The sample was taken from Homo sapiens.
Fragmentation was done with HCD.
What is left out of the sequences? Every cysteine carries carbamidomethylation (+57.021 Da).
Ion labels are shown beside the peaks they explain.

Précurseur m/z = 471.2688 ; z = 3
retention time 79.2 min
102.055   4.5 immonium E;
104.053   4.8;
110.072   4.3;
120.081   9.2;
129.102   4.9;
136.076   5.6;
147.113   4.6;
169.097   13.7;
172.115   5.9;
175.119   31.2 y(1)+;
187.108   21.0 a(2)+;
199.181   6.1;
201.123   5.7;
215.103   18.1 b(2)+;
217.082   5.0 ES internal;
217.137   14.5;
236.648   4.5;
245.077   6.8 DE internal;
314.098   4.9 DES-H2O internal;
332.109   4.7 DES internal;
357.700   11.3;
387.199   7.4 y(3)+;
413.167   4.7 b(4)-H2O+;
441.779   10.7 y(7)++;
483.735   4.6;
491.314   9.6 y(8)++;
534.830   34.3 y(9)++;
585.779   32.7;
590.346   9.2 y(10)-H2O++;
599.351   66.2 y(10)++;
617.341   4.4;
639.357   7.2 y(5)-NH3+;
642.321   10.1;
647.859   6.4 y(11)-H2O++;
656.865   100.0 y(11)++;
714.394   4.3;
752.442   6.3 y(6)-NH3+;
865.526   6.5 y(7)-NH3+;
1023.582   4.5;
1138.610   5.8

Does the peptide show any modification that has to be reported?
None.

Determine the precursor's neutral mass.
The expression (m/z − 1.00728) × 3 evaluates to 1410.785 Da.

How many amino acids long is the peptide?
Residue count: 12.

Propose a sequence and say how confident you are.
VDESVLLLRPDR
Certainty: 0.99
Next best: none close

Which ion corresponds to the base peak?
m/z 656.865 is due to y(11)++, that is, the last 11 residues (DESVLLLRPDR), charge 2+.